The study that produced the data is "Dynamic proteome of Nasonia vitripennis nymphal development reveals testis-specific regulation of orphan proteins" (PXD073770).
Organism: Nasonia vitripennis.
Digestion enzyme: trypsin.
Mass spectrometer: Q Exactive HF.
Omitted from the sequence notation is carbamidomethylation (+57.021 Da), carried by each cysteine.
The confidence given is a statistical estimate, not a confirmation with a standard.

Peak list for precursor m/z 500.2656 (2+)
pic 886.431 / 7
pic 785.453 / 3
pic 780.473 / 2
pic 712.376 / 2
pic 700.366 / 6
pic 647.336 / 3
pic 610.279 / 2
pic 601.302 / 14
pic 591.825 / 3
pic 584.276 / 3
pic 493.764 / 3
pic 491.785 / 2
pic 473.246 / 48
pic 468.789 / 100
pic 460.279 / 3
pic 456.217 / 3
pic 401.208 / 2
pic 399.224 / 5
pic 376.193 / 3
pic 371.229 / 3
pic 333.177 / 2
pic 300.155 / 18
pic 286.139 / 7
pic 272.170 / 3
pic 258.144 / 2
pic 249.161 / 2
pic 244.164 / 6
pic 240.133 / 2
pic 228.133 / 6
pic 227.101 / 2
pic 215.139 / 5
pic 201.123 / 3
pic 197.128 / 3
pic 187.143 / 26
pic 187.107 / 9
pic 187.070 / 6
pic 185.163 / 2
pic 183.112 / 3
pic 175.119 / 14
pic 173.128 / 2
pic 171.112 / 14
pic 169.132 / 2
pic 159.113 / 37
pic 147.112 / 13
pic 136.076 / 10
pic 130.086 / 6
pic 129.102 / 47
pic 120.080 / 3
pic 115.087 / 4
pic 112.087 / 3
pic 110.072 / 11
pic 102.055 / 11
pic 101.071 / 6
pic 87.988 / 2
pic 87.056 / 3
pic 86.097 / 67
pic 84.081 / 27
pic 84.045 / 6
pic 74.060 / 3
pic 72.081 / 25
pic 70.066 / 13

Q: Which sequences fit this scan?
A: IGEVQPGSGR 0.99

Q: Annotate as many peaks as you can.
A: 70.07 (immonium P), 72.08 (immonium V), 84.05 (immonium E-H2O), 86.10 (immonium L/I), 101.07 (immonium Q), 102.06 (immonium E), 112.09 (immonium R-NH3), 171.11 (b2), 175.12 (y1), 286.14 (int. GEV), 300.16 (b3), 371.23 (a4), 376.19 (y4), 399.22 (b4), 456.22 (y5-NH3), 473.25 (y5), 584.28 (y6-NH3), 601.30 (y6), 700.37 (y7), 886.43 (y9)

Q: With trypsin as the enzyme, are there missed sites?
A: There are none.